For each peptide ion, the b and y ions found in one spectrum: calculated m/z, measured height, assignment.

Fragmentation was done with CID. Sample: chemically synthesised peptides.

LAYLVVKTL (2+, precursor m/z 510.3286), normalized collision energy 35
185.128 / 150 b2
233.150 / 689 y2
348.192 / 340 b3
361.245 / 390 y3
394.257 / 50 b7++
418.268 / 380 y7++
444.781 / 290 b8++
453.787 / 40 y8++
460.313 / 799 y4
461.276 / 749 b4
559.381 / 939 y5
560.344 / 999 b5
659.413 / 789 b6
672.465 / 430 y6
787.508 / 849 b7
835.529 / 639 y7
888.555 / 539 b8
906.566 / 70 y8

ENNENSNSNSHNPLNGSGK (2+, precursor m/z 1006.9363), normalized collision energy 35
348.188 / 85 y4
462.231 / 64 y5
601.221 / 42 b5
606.292 / 42 y12++
672.367 / 999 y7
688.253 / 106 b6
706.829 / 106 y14++
763.851 / 361 y15++
786.410 / 383 y8
802.296 / 64 b7
828.372 / 21 y16++
885.393 / 149 y17++
889.328 / 42 b8
905.373 / 85 b17++
923.469 / 42 y9
942.415 / 85 y18++
1090.403 / 64 b10
1124.544 / 170 y11
1211.576 / 191 y12
1227.462 / 383 b11
1325.619 / 213 y13
1341.505 / 404 b12
1412.651 / 340 y14
1526.694 / 64 y15
1551.642 / 106 b14
1665.685 / 106 b15
1809.738 / 42 b17
1866.760 / 64 b18

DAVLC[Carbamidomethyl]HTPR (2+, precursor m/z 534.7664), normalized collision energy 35
175.119 / 60 y1
187.071 / 210 b2
255.643 / 50 y4++
272.172 / 330 y2
286.140 / 420 b3
335.658 / 130 y5++
373.219 / 340 y3
392.200 / 589 y6++
399.224 / 120 b4
441.734 / 699 y7++
447.711 / 10 b8++
477.253 / 569 y8++
510.278 / 539 y4
559.254 / 50 b5
670.309 / 999 y5
696.313 / 170 b6
783.393 / 909 y6
797.361 / 250 b7
882.461 / 80 y7
894.414 / 20 b8